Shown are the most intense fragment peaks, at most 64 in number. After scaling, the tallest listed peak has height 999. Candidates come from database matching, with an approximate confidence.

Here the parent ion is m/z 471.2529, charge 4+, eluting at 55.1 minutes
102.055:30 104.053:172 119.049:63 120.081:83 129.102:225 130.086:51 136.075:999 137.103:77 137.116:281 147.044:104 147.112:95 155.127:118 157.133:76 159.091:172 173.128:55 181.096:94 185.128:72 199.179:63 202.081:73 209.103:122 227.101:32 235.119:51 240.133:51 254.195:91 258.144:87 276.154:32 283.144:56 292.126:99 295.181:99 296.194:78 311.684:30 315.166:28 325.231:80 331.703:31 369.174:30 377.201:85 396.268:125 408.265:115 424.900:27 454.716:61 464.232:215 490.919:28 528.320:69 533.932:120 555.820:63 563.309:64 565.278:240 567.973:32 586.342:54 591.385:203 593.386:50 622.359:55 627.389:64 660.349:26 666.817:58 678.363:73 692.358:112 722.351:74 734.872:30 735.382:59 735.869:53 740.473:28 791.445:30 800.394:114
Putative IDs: {"YQEKWDKLLLTSTEK": "99%"}
Formula: C86H136N20O27; Precursor mass error: -3.1 ppm; Matched intensity: 40%; Bond coverage: 8 of 14; Source protein: tRNA methyltransferase 10 homolog C (TRMT10C, Q7L0Y3); Location: 262-276; Measured neutral mass: 1880.982 Da
Peaks accounted for:
102.055 30 imm(E)
104.053 172 unknown
119.049 63 unknown
120.081 83 unknown
129.102 225 y1-H2O
130.086 51 y1-NH3
136.075 999 imm(Y)
137.103 77 unknown
137.116 281 unknown
147.044 104 unknown
147.112 95 y1
155.127 118 unknown
157.133 76 unknown
159.091 172 imm(W)
173.128 55 unknown
181.096 94 unknown
185.128 72 unknown
199.179 63 unknown
202.081 73 unknown
209.103 122 unknown
227.101 32 unknown
235.119 51 unknown
240.133 51 unknown
254.195 91 unknown
258.144 87 y2-H2O
276.154 32 y2
283.144 56 y5²⁺
292.126 99 b2
295.181 99 unknown
296.194 78 unknown
311.684 30 unknown
315.166 28 unknown
325.231 80 unknown
331.703 31 unknown
369.174 30 unknown
377.201 85 y3
396.268 125 unknown
408.265 115 unknown
424.900 27 unknown
454.716 61 unknown
464.232 215 y4
490.919 28 unknown
528.320 69 unknown
533.932 120 unknown
555.820 63 unknown
563.309 64 unknown
565.278 240 y5
567.973 32 unknown
586.342 54 unknown
591.385 203 unknown
593.386 50 unknown
622.359 55 unknown
627.389 64 unknown
660.349 26 y6-H2O
666.817 58 unknown
678.363 73 y6
692.358 112 unknown
722.351 74 unknown
734.872 30 unknown
735.382 59 unknown
735.869 53 unknown
740.473 28 unknown
791.445 30 y7
800.394 114 unknown

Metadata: The biological source of the sample is Homo sapiens. Conditions of this sample: extract: whole proteome; method: triplex SILAC (light/medium/heavy), basic reversed-phase fractionation, Q Exactive; silac mix: light lenalidomide 1 uM, medium lenalidomide 10 uM, heavy DMSO; fraction: 12. Proteins were proteolysed with trypsin. Fragment ions were generated by HCD.